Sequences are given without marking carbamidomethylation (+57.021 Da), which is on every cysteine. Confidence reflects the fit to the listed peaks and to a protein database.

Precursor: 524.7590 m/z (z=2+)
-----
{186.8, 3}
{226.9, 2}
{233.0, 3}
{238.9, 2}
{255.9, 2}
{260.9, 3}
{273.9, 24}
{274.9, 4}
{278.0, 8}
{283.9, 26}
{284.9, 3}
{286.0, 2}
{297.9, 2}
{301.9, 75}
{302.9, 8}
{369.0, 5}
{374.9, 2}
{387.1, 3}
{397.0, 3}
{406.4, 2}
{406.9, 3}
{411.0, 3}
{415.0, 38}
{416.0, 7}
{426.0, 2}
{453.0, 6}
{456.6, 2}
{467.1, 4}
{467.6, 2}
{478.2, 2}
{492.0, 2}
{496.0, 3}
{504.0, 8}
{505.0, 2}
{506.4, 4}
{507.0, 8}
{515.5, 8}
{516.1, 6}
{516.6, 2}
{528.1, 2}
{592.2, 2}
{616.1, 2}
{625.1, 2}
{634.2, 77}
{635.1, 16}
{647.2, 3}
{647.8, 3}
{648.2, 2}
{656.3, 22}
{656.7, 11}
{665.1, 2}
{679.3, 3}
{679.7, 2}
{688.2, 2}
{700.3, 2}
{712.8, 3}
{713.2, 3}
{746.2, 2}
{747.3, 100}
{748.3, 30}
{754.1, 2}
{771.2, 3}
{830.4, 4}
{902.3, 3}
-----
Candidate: DWIINEMK (confidence 0.99)
Molecular formula: C47H73N11O14S
Matched intensity: 73%
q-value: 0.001
Measured neutral mass: 1047.503 Da
Peaks accounted for:
273.9 → a2+
278.0 → y2+
283.9 → b2-H2O+
301.9 → b2+
387.1 → a3+
397.0 → b3-H2O+
415.0 → b3+
416.0 → b3+ M+1
467.1 → y7++
504.0 → y4-NH3+
505.0 → y4-NH3+ M+1
515.5 → precursor-H2O++
528.1 → b4+
625.1 → b5-NH3+
634.2 → y5+
635.1 → y5+ M+1
747.3 → y6+
748.3 → y6+ M+1
771.2 → b6+
902.3 → b7+

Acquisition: Source species: Rhizobium cf. leguminosarum. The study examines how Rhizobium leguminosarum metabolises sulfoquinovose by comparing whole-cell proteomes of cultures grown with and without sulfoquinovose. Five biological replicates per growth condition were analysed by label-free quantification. Proteins were digested with trypsin. The spectra come from LTQ Orbitrap Elite, and fragmentation was by CID. Fragment tolerance: 0.5 m/z.